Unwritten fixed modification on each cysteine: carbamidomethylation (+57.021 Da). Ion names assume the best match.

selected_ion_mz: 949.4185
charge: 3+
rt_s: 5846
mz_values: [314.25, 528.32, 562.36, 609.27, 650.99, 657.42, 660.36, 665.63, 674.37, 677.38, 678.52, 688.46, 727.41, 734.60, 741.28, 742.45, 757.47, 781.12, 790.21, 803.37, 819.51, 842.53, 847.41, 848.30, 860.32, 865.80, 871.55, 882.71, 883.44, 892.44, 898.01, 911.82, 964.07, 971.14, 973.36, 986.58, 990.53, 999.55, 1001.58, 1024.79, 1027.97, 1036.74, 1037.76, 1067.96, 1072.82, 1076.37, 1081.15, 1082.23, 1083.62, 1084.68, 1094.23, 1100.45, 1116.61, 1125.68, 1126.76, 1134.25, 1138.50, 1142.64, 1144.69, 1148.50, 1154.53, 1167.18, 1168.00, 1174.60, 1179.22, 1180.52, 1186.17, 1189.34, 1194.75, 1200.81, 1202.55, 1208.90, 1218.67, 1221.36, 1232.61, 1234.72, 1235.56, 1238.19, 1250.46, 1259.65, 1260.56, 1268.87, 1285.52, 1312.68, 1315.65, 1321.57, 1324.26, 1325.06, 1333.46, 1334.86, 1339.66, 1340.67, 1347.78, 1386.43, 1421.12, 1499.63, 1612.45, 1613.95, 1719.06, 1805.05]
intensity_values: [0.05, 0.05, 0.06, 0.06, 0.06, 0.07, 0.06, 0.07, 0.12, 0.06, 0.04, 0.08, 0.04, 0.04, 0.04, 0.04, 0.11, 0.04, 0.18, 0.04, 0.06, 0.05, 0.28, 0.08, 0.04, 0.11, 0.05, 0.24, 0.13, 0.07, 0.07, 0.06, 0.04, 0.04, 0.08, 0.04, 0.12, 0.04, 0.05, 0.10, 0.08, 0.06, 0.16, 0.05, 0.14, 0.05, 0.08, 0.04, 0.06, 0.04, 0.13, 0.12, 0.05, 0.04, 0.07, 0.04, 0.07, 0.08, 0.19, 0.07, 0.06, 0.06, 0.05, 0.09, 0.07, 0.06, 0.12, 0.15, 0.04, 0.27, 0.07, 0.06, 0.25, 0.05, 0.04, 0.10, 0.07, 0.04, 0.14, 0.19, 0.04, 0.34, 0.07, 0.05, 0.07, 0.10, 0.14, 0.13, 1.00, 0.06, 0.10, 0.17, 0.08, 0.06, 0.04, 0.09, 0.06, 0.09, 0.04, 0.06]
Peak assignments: 660.36 [y5], 990.53 [y8], 1339.66 [y11], 1499.63 [y12], 677.38 [b6], 1234.72 [b11], 1347.78 [b12], 674.37 [b12^2], 790.21 [b14^2], 847.41 [b15^2], 1094.23 [b19^2], 1144.69 [b20^2], 1268.87 [b22^2], 1333.46 [b23^2], 973.36 [y8-NH3], 1321.57 [y11-H2O], 1324.26 [b23-H2O^2], 1235.56 [b11 13C]
Top hit: ELSSFIDKGQELCADYSENTFTEY
Assignment confidence: confident
Also possible: none close
Modifications: only the fixed ones
Theoretical neutral mass: 2845.2276 Da
Precursor mass error: +2.1 ppm
Intensity explained: 34%
Cleavages seen: 11 of 23
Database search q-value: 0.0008
Measured neutral mass: 2845.234 Da
Peptide ends: one end was not made by the enzyme
Residues the ladder does not order: E1-I6, D7-E11, S17-N19, F21-T22

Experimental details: The sample was obtained from Homo sapiens. Plasma immunodepleted of 14 abundant proteins (MARS-14), acetone precipitated, S-Trap trypsin digestion; nanoLC (125 min gradient, C18) on Orbitrap Elite, label-free quantification with MaxQuant. Conditions of this sample: material: blood plasma, immunodepleted of 14 abundant proteins. The enzyme used for digestion was trypsin. Precursors were fragmented using CID; instrument: LTQ Orbitrap Elite. Fragment m/z values are accurate only to about 0.5.